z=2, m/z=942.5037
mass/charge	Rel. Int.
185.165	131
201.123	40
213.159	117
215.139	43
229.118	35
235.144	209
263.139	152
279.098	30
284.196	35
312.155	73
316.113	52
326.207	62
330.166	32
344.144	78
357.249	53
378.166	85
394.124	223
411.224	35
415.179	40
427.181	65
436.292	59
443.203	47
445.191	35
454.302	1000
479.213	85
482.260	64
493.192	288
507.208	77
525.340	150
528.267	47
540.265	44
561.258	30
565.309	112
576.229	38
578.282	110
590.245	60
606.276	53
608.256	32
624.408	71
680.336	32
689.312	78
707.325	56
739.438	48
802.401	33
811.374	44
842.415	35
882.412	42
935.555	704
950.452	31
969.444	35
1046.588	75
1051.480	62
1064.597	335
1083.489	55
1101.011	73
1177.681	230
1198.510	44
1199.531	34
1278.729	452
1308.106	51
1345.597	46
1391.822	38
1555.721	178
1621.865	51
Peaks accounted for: 201.123 = internal DI-CO; 215.139 = internal IT; 229.118 = internal DI; 235.144 = a2; 263.139 = b2; 279.098 = internal YD; 312.155 = internal PVD; 330.166 = internal DIT; 344.144 = internal DDI; 357.249 = y3; 378.166 = b3; 394.124 = internal YDD; 411.224 = internal PVDV; 436.292 = y4-H2O; 445.191 = internal DDIT; 454.302 = y4; 482.260 = internal PVDVA; 493.192 = b4; 507.208 = internal YDDI; 525.340 = y5; 578.282 = a5; 606.276 = b5; 624.408 = y6; 689.312 = b6-H2O; 707.325 = b6; 739.438 = y7; 802.401 = b7-H2O; 935.555 = y9; 1046.588 = y10-H2O; 1064.597 = y10; 1177.681 = y11; 1278.729 = y12; 1391.822 = y13; 1621.865 = y15
Suggested sequence: VYDDITLEPVDVAPPIK
Probability: 0.99
Other contenders: -
Precursor mass error: +0.0 ppm
Explained intensity: 74%
Backbone bonds with an ion: 12 of 16
Stretches of unproven order: V1-Y2, P9-V10, P15-K17
Looks chimeric with: VLAEDVVSDTDKPLFDNSAMDGYAVR, charge 3, m/z 943.12; its peaks: 213.159 = b2; 284.196 = b3; 528.267 = b5; 565.309 = y5; 680.336 = y6; 811.374 = y7; 882.412 = y8; 969.444 = y9; 1083.489 = y10; 1198.510 = y11; 1555.721 = y14

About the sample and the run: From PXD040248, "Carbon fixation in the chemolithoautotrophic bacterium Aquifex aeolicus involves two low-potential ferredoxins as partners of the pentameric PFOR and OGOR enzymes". Organism(s): Aquifex aeolicus. The sample: strain: VF5; material: cells; medium: SME mineral medium with thiosulfate under H2/CO2; time: late exponential phase; extract: total protein extract (5% SDS), S-Trap digestion. Digestion of the proteins employed trypsin. Acquired on Q Exactive with HCD.